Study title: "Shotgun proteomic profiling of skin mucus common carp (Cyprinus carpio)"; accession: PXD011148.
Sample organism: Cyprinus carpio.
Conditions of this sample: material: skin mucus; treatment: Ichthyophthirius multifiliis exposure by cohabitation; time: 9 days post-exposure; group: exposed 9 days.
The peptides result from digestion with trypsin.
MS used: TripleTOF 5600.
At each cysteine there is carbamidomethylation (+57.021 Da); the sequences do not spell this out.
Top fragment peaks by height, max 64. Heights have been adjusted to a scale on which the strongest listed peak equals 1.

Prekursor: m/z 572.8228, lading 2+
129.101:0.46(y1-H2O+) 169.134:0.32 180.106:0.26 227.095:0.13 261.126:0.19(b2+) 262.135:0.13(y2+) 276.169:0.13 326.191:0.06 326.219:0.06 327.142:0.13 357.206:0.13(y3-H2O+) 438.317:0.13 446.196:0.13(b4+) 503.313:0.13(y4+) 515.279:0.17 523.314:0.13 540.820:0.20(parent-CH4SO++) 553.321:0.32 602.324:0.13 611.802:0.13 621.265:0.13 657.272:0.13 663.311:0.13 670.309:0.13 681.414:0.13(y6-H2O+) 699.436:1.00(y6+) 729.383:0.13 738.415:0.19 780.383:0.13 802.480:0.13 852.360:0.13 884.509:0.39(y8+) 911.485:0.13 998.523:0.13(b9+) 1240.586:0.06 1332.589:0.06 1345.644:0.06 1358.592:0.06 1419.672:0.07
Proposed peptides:
1) LM[+15.9949]GQPVKLDK 99%
Formula: C50H89N13O15S | Precursor mass error: -1.0 ppm | Bond coverage: 5 of 9 | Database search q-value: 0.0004 | Precursor neutral mass: 1143.631 Da | Stretches of unproven order: L1-M2, G3-Q4, P5-V6, K7-L8